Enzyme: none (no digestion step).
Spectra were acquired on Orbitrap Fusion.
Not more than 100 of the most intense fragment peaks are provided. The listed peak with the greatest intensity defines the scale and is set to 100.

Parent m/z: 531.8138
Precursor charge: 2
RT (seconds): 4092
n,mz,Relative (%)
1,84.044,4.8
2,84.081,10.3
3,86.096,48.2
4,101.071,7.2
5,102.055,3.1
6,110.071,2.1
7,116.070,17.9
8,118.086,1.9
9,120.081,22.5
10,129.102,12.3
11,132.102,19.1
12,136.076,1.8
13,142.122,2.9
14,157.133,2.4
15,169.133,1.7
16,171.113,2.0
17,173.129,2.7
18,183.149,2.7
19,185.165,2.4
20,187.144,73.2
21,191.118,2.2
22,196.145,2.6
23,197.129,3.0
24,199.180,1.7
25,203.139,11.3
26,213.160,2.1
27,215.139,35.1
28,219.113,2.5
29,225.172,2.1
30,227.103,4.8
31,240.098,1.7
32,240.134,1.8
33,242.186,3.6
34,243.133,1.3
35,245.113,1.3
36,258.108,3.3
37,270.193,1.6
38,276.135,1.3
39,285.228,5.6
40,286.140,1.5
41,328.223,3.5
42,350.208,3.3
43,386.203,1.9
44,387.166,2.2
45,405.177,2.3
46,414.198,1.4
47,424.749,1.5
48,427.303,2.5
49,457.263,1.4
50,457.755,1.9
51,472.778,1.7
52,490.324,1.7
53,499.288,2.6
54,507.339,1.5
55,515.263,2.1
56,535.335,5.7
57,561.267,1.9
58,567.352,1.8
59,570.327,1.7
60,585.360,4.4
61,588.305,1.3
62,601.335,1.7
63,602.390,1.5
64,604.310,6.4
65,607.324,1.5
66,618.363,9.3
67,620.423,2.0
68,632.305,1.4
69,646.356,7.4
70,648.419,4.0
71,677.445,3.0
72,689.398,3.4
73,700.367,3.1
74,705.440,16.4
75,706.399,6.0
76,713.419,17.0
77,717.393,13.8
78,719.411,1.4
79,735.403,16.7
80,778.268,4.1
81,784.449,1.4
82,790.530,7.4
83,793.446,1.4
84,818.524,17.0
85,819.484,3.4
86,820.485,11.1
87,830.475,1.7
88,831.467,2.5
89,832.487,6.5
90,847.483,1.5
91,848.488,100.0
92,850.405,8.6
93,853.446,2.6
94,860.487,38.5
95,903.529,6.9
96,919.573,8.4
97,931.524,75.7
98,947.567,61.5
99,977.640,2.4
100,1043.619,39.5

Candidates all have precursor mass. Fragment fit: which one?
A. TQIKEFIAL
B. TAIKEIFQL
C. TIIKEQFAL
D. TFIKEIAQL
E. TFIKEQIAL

C (TIIKEQFAL). The counts of b and y ions that match are 4 for A, 2 for B, 12 for C, 2 for D and 4 for E.

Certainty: 0.99
Assigned peaks:
132.102  y1
203.139  y2
350.208  y3
735.403  y6
848.488  y7
424.749  y7^2
215.139  b2
328.223  b3
585.360  b5
713.419  b6
860.487  b7
931.524  b8
717.393  y6-18
830.475  y7-18
831.467  y7-17
472.778  y8-17^2
197.129  b2-18
567.352  b5-18
457.263  b8-18^2
457.755  b8-17^2
187.144  a2
832.487  a7
903.529  a8
191.118  internal-FA-28
219.113  internal-FA
240.098  internal-EQ-18
242.186  internal-IK
258.108  internal-EQ
276.135  internal-QF
386.203  internal-KEQ
387.166  internal-EQF-18
405.177  internal-EQF
499.288  internal-IKEQ
84.044  Imm-E-18
84.081  Imm-K-17
86.096  Imm-L/I
101.071  Imm-Q
102.055  Imm-E
120.081  Imm-F